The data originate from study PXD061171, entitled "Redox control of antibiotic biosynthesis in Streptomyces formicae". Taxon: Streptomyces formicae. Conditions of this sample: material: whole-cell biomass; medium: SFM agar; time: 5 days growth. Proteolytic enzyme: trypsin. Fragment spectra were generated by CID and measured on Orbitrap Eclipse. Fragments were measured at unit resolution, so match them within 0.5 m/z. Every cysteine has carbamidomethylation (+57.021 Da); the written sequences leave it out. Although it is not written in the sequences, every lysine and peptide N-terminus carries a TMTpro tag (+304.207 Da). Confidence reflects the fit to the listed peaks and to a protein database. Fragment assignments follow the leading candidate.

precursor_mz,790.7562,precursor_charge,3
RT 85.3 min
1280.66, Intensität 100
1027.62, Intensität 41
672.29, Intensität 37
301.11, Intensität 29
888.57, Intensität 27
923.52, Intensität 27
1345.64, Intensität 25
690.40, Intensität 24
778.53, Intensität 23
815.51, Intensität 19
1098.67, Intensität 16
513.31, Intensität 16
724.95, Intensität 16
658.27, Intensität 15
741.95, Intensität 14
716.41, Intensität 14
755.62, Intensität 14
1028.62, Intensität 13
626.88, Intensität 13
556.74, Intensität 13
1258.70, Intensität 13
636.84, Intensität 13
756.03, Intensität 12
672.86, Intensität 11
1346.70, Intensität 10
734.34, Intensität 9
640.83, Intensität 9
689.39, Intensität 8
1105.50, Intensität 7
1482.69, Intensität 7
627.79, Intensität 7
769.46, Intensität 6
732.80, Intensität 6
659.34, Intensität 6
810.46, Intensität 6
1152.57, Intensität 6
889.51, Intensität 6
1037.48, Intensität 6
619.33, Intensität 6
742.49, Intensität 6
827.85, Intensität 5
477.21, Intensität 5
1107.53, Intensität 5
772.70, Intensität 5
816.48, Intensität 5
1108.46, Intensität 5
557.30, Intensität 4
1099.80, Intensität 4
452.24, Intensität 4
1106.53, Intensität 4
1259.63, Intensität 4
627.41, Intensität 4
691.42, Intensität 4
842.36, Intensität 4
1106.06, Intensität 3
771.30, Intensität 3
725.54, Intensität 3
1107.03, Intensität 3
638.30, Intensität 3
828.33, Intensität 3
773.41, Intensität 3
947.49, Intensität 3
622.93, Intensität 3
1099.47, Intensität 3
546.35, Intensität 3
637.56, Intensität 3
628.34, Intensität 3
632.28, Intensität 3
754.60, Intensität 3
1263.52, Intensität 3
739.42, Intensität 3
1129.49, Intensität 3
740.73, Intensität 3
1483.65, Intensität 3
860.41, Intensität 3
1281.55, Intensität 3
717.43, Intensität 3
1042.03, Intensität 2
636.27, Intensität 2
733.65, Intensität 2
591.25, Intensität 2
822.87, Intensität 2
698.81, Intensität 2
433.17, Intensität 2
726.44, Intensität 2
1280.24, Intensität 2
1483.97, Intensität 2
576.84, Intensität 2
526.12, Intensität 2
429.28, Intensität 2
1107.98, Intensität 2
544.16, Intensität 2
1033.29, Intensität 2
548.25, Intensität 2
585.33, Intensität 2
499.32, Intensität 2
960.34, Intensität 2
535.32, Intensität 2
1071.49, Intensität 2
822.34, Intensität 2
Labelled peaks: 477.21: b2, 513.31: b8++, 548.25: b3, 556.74: b9++, 636.84: b10++, 672.29: b11++, 690.40: b5, 691.42: b5 M+1, 716.41: y6, 717.43: y6 M+1, 741.95: y13++, 778.53: b13++, 815.51: y7, 816.48: y7 M+1, 888.57: b7, 889.51: b7 M+1, 947.49: y18++, 1027.62: y9, 1028.62: y9 M+1, 1042.03: b18++, 1098.67: y10, 1258.70: y11, 1259.63: y11 M+1, 1345.64: y12, 1346.70: y12 M+1, 1482.69: y13, 1483.65: y13 M+1
Peptide matches:
* GDAAAVVHSCAPDVPFALLR, very strong
Chemical formula: C99[13C]7H169N27[15N]2O30S
Precursor error: -0.8 ppm
Explained intensity: 43%
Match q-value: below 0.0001
Species: Streptomyces formicae
Precursor neutral mass: 2369.247 Da
Residues whose order the peaks leave open: G1-D2, P12-D13, P15-L18, L19-R20